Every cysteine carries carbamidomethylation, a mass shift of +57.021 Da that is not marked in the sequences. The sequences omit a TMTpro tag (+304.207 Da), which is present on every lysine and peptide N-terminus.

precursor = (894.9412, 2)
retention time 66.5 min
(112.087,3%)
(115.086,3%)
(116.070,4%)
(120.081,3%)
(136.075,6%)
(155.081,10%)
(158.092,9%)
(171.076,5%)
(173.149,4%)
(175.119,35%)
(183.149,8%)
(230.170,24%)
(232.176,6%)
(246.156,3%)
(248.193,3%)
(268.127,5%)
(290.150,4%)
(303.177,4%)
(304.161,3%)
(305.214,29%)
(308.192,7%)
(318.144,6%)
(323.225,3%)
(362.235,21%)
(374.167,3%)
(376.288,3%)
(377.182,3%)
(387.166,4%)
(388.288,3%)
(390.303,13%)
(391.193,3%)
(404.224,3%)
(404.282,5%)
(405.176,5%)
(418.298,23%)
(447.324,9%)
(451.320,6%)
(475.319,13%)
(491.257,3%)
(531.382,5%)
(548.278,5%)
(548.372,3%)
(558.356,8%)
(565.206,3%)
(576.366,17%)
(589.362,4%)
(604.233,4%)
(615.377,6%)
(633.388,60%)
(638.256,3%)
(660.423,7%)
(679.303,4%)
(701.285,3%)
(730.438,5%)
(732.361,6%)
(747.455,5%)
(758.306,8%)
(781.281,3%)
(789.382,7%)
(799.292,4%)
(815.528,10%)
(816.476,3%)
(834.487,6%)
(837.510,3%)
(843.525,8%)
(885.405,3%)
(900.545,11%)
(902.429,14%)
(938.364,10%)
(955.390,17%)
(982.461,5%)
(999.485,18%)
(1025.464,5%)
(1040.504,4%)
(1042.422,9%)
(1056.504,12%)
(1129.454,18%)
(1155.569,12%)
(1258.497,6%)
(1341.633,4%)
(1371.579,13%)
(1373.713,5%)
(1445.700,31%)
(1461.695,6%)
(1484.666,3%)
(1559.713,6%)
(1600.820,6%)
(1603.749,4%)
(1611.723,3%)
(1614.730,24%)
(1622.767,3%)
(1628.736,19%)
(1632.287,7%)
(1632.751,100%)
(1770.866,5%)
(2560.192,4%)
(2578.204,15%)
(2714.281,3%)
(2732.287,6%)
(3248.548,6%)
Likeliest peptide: LLESSPGYSCSER
Conf.: high
Lower-ranked matches: none
Modifications: only the fixed ones
Precursor mass error: -0.3 ppm
Explained intensity: 26%
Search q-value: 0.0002
Measured neutral mass: 1787.868 Da
Order not shown by the fragments: P6-Y8, S9-C10
Fragment matches: immonium R-NH3 at 112.087, immonium Y at 136.075, y_1-NH3 at 158.092, y_1 at 175.119, y_2 at 304.161, intact tag at 305.214, int. PGY at 318.144, y_3-NH3 at 374.167, a_1 at 390.303, y_3 at 391.193, int. SPGY at 405.176, b_1 at 418.298, b_2 at 531.382, int. PGYSC at 565.206, y_5 at 638.256, b_3 at 660.423, b_4 at 747.455, b_5-H2O at 816.476, b_5 at 834.487, y_8-NH3 at 938.364, y_8 at 955.390, y_9 at 1042.422, y_10 at 1129.454, y_11 at 1258.497, y_12 at 1371.579

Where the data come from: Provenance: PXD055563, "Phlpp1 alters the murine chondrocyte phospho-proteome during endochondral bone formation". The biological source of the sample is Mus musculus. Sample details: material: chondrocytes; extract: total protein (unenriched); fraction: 02. Cleavage enzyme: trypsin. Instrument | Orbitrap Fusion Lumos.